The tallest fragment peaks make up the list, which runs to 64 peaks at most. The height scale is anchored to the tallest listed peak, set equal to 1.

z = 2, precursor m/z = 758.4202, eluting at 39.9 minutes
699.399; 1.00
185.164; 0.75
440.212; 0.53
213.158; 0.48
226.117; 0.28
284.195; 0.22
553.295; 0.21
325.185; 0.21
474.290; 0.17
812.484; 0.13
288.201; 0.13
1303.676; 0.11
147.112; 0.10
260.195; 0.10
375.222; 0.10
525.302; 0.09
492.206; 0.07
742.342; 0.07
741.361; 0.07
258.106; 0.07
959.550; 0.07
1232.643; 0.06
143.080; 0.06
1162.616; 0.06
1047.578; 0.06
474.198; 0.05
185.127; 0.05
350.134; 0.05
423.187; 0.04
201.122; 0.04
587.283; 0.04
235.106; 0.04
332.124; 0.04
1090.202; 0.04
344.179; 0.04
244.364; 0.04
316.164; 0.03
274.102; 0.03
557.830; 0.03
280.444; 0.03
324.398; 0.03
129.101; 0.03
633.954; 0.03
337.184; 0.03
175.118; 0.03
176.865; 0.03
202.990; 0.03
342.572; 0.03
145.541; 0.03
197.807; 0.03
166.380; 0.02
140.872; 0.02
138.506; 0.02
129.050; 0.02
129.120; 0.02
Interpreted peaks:
- 147.112: y1
- 260.195: y2
- 375.222: y3
- 474.290: y4
- 699.399: y6
- 812.484: y7
- 959.550: y8
- 1232.643: y11
- 1303.676: y12
- 213.158: b2
- 284.195: b3
- 129.101: y1-H2O
- 185.164: a2
- 143.080: internal AA
- 185.127: internal IA
- 226.117: internal PQ
- 235.106: internal SF
- 258.106: internal AAD
- 274.102: internal ADS
- 325.185: internal PQV
- 332.124: internal DSF-H2O
- 350.134: internal DSF
- 440.212: internal PQVD
- 553.295: internal PQVDI
Top hit: VIAADSFIPQVDIK
Certainty: very strong, 99%
Theoretical neutral mass: 1514.8344 Da; Precursor mass error: -5.7 ppm; Explained intensity: 78%; Cleavages seen: 9 of 13; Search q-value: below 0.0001; Source protein: D-isomer specific 2-hydroxyacid dehydrogenase, NAD-binding (Fjoh_2461, A5FH27); Observed mass: 1514.826 Da; Residues whose order the peaks leave open: V1-I2, A4-S6, P9-Q10

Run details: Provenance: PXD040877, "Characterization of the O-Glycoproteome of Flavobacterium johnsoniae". The sample was obtained from Flavobacterium johnsoniae UW101. The sample: strain: UW101; material: soluble fraction; extract: SDS-PAGE gel bands, trypsin digest. For digestion, trypsin was used. The spectra were recorded on Orbitrap Fusion Lumos.